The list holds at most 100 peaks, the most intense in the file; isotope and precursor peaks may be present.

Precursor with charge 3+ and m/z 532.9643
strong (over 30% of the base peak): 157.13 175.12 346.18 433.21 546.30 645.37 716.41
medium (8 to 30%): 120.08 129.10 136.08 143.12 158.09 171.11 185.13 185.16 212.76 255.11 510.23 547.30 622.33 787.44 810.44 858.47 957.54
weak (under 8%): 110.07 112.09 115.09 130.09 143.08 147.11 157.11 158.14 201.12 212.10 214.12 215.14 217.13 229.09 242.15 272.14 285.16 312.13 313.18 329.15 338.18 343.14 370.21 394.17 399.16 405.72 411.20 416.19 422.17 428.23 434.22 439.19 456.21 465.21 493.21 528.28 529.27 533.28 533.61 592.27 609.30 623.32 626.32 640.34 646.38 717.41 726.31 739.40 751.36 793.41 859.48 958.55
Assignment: AINGNGIVAAAVLSGNR, 99%
Calculated monoisotopic mass: 1595.8744 Da; Precursor error: -2.1 ppm; Intensity explained: 77%; Protein: Aconitate hydratase (SAMN04488557_3272, A0A1I7NSK1); Observed mass: 1595.871 Da; Order taken from the database: A1-I2, N3-I7, G15-N16
Peak assignments: 175.12 (y1) | 346.18 (y3) | 433.21 (y4) | 546.30 (y5) | 645.37 (y6) | 716.41 (y7) | 787.44 (y8) | 858.47 (y9) | 957.54 (y10) | 185.13 (b2) | 640.34 (b7) | 739.40 (b8) | 810.44 (b9) | 157.11 (y1-H2O) | 158.09 (y1-NH3) | 272.14 (y2-NH3) | 329.15 (y3-NH3) | 416.19 (y4-NH3) | 528.28 (y5-H2O) | 529.27 (y5-NH3) | 338.18 (b4-H2O) | 510.23 (b6-NH3) | 622.33 (b7-H2O) | 623.32 (b7-NH3) | 793.41 (b9-NH3) | 157.13 (a2) | 115.09 (internal AA-CO) | 143.08 (internal AA) | 143.12 (internal GI-CO) | 171.11 (internal GI) | 201.12 (internal LS) | 214.12 (internal AAA) | 229.09 (internal GNG) | 242.15 (internal VAA) | 285.16 (internal ING) | 313.18 (internal VAAA) | 343.14 (internal NGNG) | 112.09 (Imm-R-NH3) | 158.14 (a2 13C) | 434.22 (y4 13C) | 547.30 (y5 13C) | 717.41 (y7 13C) | 958.55 (y10 13C)

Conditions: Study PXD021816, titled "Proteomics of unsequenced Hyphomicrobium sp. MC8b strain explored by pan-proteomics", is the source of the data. The biological material was derived from Hyphomicrobium sp. MC8b. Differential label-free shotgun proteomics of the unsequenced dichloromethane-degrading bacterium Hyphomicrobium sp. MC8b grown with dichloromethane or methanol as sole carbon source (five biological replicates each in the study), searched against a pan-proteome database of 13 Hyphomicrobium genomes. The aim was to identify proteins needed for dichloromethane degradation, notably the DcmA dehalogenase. The protease used was trypsin. Source instrument: Q Exactive HF.